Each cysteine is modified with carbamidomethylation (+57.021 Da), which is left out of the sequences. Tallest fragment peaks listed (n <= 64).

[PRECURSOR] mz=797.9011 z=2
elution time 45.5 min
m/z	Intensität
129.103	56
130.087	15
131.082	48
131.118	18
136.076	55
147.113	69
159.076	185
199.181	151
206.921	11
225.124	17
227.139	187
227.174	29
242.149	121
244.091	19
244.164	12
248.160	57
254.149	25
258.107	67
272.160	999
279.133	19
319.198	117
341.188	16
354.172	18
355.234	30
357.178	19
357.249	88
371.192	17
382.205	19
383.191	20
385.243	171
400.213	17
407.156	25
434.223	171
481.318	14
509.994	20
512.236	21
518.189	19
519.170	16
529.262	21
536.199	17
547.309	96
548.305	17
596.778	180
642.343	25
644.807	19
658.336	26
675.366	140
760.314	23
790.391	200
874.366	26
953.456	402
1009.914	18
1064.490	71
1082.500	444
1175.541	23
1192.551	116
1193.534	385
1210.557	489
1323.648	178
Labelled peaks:
* 272.16 = b3
* 1210.56 = y10
* 1082.50 = y9
* 953.46 = y8
* 1193.53 = y10-NH3
* 790.39 = y7
* 159.08 = b2
* 596.78 = y10-H2O(2+)
* 1323.65 = y11
* 434.22 = y4
* 385.24 = b4
* 199.18 = internal-LI-CO
* 675.37 = y6
* 242.15 = internal-IQ
* 319.20 = y3
* 1192.55 = y10-H2O
* 547.31 = y5
* 357.25 = a4
* 1064.49 = y9-H2O
* 147.11 = y1
* 258.11 = internal-QE
* 248.16 = y2
* 129.10 = y1-H2O
* 136.08 = imm Y
* 131.08 = a2
* 355.23 = internal-LIQ
* 227.17 = internal-LI
* 658.34 = y6-NH3
* 254.15 = b3-H2O
* 642.34 = b6
* 407.16 = internal-YDQ
* 244.09 = internal-DQ
* 357.18 = internal-DQL
* 536.20 = internal-QEYD
* 371.19 = internal-IQE
* 130.09 = y1-NH3
* 244.16 = a3
Ranked matches:
1. SALIQEYDQLDATK: 99%
Modified residues: none | Mass error: -0.6 ppm | Bond coverage: 12 of 13 | From protein: Tubulin epsilon chain (TUBE1, Q9UJT0) | Taxon: Homo sapiens | Precursor neutral mass: 1593.788 Da | Order not fixed by the main ion series: S1-A2

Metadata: The analysed material came from Homo sapiens. Dissociation method: HCD.